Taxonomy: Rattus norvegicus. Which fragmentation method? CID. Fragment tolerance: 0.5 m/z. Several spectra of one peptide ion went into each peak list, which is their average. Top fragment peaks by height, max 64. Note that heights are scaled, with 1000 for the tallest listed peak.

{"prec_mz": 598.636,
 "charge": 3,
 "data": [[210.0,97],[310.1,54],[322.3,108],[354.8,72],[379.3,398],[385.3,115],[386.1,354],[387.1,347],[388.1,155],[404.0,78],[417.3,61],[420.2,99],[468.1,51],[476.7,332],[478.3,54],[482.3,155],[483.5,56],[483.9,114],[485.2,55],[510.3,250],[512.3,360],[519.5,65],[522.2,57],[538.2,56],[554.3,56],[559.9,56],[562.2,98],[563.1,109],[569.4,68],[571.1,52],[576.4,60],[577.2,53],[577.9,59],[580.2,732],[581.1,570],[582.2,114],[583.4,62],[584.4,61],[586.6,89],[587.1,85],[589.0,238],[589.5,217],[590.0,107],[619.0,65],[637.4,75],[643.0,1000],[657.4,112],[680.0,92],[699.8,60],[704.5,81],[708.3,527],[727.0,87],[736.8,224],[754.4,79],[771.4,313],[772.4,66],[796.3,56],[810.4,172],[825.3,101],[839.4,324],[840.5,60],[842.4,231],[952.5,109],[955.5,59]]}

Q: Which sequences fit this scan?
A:
#1 Q[Gln->pyro-Glu]RAAQVAMIANFMGFR 99%

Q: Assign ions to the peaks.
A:
| m/z | ion |
|---|---|
| 643.0 | b12^2 |
| 708.3 | b7 or b13^2 |
| 379.3 | y3 |
| 512.3 | b10^2 |
| 476.7 | b9^2 |
| 839.4 | b8 |
| 771.4 | y6 |
| 510.3 | y4 |
| 842.4 | y7 |
| 736.8 | b14^2 |
| 810.4 | b15^2 |
| 657.4 | y5 |
| 952.5 | b9 |
| 322.3 | y2 |
| 825.3 | y7-NH3 |
| 420.2 | b8^2 |
| 754.4 | y6-NH3 |
| 637.4 | b6 |
| 354.8 | b7^2 |
| 569.4 | b11^2 |
| 772.4 | y6+i |
| 840.5 | b8+i |
| 955.5 | y8 |
| 538.2 | b5 |
| 478.3 | y8^2 |

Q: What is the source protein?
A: Angiotensinogen (Agt, P01015), residues 92 to 107.

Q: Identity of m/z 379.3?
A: The signal at m/z 379.3 is annotated y3: the last 3 residues (GFR), charge 1+.